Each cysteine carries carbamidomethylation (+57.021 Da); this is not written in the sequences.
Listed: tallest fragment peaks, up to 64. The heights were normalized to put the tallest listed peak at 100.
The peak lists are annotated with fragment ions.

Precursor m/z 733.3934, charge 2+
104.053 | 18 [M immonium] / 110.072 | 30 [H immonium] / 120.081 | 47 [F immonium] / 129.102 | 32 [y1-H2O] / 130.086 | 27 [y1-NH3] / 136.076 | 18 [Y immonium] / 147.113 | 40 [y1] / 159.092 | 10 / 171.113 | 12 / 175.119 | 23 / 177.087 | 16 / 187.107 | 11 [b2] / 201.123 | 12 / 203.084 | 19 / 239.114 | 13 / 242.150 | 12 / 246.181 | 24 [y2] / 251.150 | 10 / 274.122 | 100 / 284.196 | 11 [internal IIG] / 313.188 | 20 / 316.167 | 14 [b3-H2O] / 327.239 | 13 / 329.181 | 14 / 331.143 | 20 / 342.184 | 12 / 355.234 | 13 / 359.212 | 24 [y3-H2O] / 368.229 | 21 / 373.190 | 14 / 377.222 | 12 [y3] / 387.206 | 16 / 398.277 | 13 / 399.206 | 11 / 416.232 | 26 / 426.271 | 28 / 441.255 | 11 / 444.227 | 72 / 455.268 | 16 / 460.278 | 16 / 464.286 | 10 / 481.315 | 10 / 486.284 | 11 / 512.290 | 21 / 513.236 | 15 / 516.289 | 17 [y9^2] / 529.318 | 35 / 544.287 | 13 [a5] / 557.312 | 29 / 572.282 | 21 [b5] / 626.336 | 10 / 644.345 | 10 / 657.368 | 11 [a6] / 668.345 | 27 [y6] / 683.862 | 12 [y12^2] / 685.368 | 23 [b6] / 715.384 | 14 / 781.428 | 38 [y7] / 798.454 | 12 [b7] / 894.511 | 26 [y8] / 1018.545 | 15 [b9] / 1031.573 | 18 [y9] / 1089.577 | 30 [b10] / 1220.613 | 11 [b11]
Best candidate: VSFTHIIGYAMVK
Match probability: 90%
Alternative assignments: nothing close
Mods: none
Formula: C69H108N16O17S
Calculated mass: 1464.7799 Da
Share of listed intensity explained: 44%
Protein match: 2-oxoglutarate dehydrogenase, E1 component (SucA) (sucA, Q0RD67)
Protein positions: 218-230

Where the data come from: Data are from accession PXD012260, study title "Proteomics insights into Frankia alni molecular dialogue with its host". The biological source of the sample is Frankia alni ACN14a. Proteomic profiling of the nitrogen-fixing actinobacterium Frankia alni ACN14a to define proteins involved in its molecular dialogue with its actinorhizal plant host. Recorded for this sample: strain: ACN14a. Digestion was done with trypsin. Data were collected on Q Exactive.